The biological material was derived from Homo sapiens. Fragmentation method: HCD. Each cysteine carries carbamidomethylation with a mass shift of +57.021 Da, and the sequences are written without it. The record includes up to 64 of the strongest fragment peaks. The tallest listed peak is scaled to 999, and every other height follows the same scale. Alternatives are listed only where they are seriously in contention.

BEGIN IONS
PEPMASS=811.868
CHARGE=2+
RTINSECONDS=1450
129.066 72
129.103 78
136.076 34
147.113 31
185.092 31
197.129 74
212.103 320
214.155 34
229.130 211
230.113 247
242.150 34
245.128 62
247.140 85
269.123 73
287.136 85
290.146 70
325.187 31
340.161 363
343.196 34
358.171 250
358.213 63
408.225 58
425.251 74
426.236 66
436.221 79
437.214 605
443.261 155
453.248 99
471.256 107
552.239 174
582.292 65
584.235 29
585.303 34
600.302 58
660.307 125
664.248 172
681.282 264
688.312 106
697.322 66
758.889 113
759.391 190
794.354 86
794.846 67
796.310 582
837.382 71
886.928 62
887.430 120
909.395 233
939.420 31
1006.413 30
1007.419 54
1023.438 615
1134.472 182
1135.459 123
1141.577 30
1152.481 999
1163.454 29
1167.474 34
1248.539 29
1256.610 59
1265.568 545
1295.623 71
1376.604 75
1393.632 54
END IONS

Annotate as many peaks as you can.
290.146 y2+, 437.214 y3+, 552.239 y4+, 681.282 y5+, 796.310 y6+, 909.395 y7+, 1023.438 y8+, 1152.481 y9+, 1265.568 y10+, 1393.632 y11+, 697.322 y11++, 129.066 b2+, 230.113 b3+, 358.171 b4+, 471.256 b5+, 600.302 b6+, 1006.413 y8-NH3+, 1134.472 y9-H2O+, 1135.459 y9-NH3+, 1248.539 y10-NH3+, 1376.604 y11-NH3+, 688.312 y11-H2O++, 212.103 b3-H2O+, 340.161 b4-H2O+, 453.248 b5-H2O+, 582.292 b6-H2O+, 443.261 a5+, 214.155 int. QI-CO, 242.150 int. QI, 269.123 int. GTQ-H2O, 287.136 int. GTQ, 325.187 int. TQI-H2O, 343.196 int. TQI

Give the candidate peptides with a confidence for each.
AGTQIENIDEDFRD - 99%

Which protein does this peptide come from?
Alpha-actinin-4 (ACTN4, O43707), residues 67 to 80.

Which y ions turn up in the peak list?
y2, y3, y4, y5, y6, y7, y8, y9, y10 and y11.

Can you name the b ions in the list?
b2, b3, b4, b5 and b6.